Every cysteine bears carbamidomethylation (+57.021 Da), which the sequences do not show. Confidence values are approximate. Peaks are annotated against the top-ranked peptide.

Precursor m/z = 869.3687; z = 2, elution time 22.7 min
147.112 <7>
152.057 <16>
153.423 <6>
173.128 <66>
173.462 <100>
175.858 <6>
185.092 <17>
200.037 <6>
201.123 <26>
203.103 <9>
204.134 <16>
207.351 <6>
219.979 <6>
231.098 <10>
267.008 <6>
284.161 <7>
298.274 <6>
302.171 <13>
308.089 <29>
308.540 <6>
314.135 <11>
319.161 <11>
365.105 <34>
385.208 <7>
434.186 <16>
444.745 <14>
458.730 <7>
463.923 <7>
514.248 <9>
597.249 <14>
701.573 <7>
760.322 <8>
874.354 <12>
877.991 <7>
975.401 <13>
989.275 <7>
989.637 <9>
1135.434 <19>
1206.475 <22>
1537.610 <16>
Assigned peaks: y1 147.11; y2 204.13; y7 874.35; y8 975.40; y9 1135.43; y10 1206.48; y13 1537.61; b2 201.12; b3 302.17; b3-H2O 284.16; b4-H2O 385.21; b5-H2O 514.25; a2 173.13
Shortlist:
1. TVTTEACTDYYDNGK | confident, 98%
Modified residues: only the fixed ones
Molecular formula: C72H108N18O30S
Monoisotopic mass: 1736.7199 Da
Termini: one end was not made by the enzyme
Order taken from the database: T1-V2, T4-E5, D9-N13

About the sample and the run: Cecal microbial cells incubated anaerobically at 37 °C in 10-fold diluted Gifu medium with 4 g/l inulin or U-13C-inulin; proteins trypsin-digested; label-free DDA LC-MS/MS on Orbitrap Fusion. Digestion of the proteins employed trypsin. Spectra were recorded on Orbitrap Fusion using HCD fragmentation.